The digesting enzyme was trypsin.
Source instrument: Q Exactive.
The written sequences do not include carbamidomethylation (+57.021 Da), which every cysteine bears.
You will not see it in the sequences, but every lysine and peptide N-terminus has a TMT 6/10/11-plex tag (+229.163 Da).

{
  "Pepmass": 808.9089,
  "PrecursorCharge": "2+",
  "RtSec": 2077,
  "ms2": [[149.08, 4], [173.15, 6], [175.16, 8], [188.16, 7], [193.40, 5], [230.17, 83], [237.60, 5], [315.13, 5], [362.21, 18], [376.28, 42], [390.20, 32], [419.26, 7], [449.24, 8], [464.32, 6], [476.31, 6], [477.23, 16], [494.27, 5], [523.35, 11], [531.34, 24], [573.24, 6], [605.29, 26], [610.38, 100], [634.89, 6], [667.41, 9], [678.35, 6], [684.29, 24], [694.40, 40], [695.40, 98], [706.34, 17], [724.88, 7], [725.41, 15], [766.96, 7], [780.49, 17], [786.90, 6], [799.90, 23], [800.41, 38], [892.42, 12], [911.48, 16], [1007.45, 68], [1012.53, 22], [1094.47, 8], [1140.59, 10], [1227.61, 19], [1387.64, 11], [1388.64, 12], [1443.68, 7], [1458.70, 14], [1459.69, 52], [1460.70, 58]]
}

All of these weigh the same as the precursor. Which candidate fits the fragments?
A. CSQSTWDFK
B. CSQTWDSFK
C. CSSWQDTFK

Best fit: B
Matched fragment ions of the b and y series: 9 for A, 15 for B and 7 for C.

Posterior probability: 99%
Fragment annotation: y1 +K 376.28, y2 +F 523.35, y3 +S 610.38, y4 +D 725.41, y5 +W 911.48, y6 +T 1012.53, y7 +Q 1140.59, y8 +S 1227.61, b1 +C 390.20, b2 +S 477.23, b3 +Q 605.29, b4 +T 706.34, b5 +W 892.42, b6 +D 1007.45, b7 +S 1094.47, a1 362.21, a2 449.24, precursor-H2O(2+) 799.90, precursor-NH3(2+) 800.41, intact tag 230.17